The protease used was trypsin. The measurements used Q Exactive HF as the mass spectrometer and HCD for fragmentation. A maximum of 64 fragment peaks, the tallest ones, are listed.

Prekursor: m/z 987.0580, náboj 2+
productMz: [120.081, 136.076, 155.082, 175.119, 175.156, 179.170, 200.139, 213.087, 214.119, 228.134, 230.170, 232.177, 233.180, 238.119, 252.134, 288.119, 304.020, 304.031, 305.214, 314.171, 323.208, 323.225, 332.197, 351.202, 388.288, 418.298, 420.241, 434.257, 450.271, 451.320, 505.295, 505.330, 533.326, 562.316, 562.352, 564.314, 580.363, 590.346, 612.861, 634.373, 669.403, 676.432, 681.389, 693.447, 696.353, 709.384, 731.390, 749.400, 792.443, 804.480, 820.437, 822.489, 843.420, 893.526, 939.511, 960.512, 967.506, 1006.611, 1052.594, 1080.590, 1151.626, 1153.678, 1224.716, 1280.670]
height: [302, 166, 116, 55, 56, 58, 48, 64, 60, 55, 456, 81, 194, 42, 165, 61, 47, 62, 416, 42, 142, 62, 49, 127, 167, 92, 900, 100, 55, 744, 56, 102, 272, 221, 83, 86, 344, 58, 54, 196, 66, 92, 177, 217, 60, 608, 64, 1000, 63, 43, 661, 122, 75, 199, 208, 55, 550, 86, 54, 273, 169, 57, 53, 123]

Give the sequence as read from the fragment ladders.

In neutral form, the 2+ precursor at m/z 987.0580 has a mass of 1972.101 Da.

y ladder, read from the C-terminal end, beginning with water plus a proton (19.018):
y1 451.320: +432.302 = K(+304.21)
y2 580.363: +129.043 = E
y3 693.447: +113.084 = L/I
y4 822.489: +129.042 = E
y5 893.526: +71.037 = A
y6 1006.611: +113.085 = L/I
y7 1153.678: +147.067 = F
y8 1224.716: +71.038 = A
Spacing between the final y ion and MH+: 748.39 = a stretch of undetermined residues

b series, N-terminal residue first, counted from a proton (1.007):
b1 420.241: +419.234 = D with the terminal +304.21
b2 533.326: +113.085 = L/I
b3 634.373: +101.047 = T
b4 749.400: +115.027 = D
b5 820.437: +71.037 = A
b6 967.506: +147.069 = F
b7 1080.590: +113.084 = L/I
b8 1151.626: +71.036 = A
b9 1280.670: +129.044 = E
Going from the last b ion to the whole peptide (MH+ minus water): 674.43 = a stretch of undetermined residues

The peptide comes out as (+304.21)-DLTDAFLAEIEK(+304.21), calculated mass 1972.101 Da. The steps do not tell L from I, so the letters chosen there are not shown by the ladders.

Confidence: secure, 99%
Ion assignments: 120.081 (imm F), 288.119 (TDA internal), 305.214 (cleaved tag), 314.171 (LAE internal), 332.197 (AFL internal), 420.241 (b1), 451.320 (y1), 505.330 (a2), 533.326 (b2), 562.352 (y2-H2O), 580.363 (y2), 612.861 (y8^2+), 634.373 (b3), 693.447 (y3), 731.390 (b4-H2O), 749.400 (b4), 792.443 (a5), 804.480 (y4-H2O), 820.437 (b5), 822.489 (y4), 893.526 (y5), 939.511 (a6), 967.506 (b6), 1006.611 (y6), 1052.594 (a7), 1080.590 (b7), 1151.626 (b8), 1153.678 (y7), 1224.716 (y8), 1280.670 (b9)